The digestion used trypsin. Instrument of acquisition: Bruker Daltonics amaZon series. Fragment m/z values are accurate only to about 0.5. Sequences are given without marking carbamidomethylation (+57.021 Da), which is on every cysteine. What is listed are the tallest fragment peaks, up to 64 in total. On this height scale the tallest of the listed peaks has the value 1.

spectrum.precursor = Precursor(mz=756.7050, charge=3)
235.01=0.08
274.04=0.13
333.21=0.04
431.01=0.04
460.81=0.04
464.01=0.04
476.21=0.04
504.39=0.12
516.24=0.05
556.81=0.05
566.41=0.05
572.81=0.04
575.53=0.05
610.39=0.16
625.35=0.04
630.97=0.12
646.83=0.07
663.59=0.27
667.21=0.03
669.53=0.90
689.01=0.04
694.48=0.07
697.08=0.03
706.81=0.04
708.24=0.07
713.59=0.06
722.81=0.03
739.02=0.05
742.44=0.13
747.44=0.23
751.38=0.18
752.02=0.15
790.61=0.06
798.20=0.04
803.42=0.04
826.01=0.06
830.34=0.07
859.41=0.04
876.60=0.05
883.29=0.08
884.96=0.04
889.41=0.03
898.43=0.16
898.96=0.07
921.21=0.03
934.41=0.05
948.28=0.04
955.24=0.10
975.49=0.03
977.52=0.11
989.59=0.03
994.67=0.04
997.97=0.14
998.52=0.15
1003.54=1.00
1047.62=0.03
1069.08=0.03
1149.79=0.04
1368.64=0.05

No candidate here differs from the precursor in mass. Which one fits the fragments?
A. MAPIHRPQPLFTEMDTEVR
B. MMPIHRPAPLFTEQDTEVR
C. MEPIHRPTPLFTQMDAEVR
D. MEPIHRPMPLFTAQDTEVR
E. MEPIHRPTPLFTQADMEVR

MMPIHRPAPLFTEQDTEVR, labeled B.

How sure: 0.99
Peak labels: 235.01 a2, 504.39 y4, 516.24 b9++, 572.81 b10++, 610.39 b5, 663.59 y17-H2O+++, 669.53 y17+++, 694.48 y12-H2O++, 697.08 b12++, 747.44 y6, 752.02 y13++, 859.41 y7-NH3, 876.60 y7, 883.29 b15++, 898.43 y15++, 934.41 b8, 955.24 y16++, 977.52 y8, 994.67 y17-H2O++, 997.97 b17++, 1003.54 y17++, 1047.62 b18++, 1069.08 y18++